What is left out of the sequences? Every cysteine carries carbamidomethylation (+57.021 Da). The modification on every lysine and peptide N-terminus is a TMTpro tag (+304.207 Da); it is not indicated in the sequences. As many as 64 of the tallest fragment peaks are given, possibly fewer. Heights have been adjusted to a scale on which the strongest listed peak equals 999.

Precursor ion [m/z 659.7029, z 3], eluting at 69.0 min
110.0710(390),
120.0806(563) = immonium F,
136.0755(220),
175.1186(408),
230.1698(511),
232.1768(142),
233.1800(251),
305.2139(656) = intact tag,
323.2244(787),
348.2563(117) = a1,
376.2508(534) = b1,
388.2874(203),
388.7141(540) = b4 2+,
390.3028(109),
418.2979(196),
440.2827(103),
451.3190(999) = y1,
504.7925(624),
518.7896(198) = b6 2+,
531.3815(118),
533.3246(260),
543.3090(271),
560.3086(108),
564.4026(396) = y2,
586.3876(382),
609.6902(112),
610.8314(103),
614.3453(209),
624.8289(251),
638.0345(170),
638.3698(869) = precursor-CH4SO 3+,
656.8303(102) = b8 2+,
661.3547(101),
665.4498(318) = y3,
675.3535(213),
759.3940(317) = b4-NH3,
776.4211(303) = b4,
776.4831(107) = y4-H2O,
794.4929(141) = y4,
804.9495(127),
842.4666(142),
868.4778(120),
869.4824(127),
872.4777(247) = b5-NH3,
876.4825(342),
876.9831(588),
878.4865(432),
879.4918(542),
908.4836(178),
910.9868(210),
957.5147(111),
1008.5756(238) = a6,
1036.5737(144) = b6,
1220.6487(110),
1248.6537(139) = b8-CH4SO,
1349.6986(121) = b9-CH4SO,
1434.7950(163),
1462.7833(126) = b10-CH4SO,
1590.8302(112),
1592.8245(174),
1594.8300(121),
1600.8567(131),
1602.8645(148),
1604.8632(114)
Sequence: AREDIFM(+15.99)ETLK
Probability correct: 99%
Theoretical neutral mass: 1976.0898 Da
Precursor mass error: -1.5 ppm
Matched intensity: 41%
From protein: Zinc-alpha-2-glycoprotein (AZGP1, P25311)
Position in protein: 92-102
Observed mass: 1976.087 Da

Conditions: Biological source: Homo sapiens. The proteins had been digested by trypsin. Instrument: Orbitrap Exploris 480; fragmentation: HCD.